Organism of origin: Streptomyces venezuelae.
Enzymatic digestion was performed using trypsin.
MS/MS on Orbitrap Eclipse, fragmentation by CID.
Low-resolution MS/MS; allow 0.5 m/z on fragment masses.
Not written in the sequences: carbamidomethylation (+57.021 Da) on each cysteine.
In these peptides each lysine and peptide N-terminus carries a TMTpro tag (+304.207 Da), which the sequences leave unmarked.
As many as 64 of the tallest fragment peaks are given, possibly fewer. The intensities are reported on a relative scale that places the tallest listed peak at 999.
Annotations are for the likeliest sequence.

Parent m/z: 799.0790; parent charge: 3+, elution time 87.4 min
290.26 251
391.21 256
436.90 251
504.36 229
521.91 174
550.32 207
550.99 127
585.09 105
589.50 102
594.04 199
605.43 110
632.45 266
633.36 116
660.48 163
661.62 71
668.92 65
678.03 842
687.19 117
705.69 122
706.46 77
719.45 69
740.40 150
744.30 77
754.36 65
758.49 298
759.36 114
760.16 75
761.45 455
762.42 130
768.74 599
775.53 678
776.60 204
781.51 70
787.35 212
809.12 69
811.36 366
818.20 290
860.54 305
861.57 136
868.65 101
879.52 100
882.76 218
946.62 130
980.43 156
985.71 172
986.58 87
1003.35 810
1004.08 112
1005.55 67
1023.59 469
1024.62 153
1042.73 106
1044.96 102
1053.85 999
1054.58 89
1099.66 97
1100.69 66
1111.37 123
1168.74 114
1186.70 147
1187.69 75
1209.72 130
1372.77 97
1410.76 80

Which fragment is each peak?
- 290.26: y2
- 391.21: y3
- 504.36: y4
- 521.91: b8^2+
- 550.32: b9^2+
- 585.09: b10-H2O^2+
- 589.50: b3
- 594.04: b10^2+
- 605.43: y9^2+
- 632.45: y5
- 633.36: y5 M+1
- 660.48: b4
- 661.62: b4 M+1
- 687.19: b11^2+
- 758.49: b5-NH3
- 759.36: b5-NH3 M+1
- 761.45: y6
- 768.74: b12^2+
- 775.53: b5
- 776.60: b5 M+1
- 809.12: b13-H2O^2+
- 811.36: y14^2+
- 818.20: b13^2+
- 860.54: y7
- 861.57: y7 M+1
- 868.65: y15^2+
- 882.76: b14^2+
- 946.62: b15^2+
- 985.71: b7
- 986.58: b7 M+1
- 1003.35: b16^2+
- 1005.55: y8-H2O
- 1023.59: y8
- 1042.73: b8
- 1053.85: b17^2+
- 1099.66: b9
- 1100.69: b9 M+1
- 1111.37: b18^2+
- 1168.74: b10-H2O
- 1186.70: b10
- 1187.69: b10 M+1
- 1209.72: y9
- 1372.77: b11
- 1410.76: y12

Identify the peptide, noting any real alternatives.
ANVADPLGGSWYVEQLTDR
Conf.: 0.99

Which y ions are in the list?
y2, y3, y4, y5, y6, y7, y8, y9, y12, y14 and y15.

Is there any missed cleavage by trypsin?
It has none.

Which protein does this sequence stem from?
Methylmalonyl-CoA mutase (DEJ46_12095, A0A5P2ASB0), residues 389 to 407 (other genes whose proteins hold it: 1).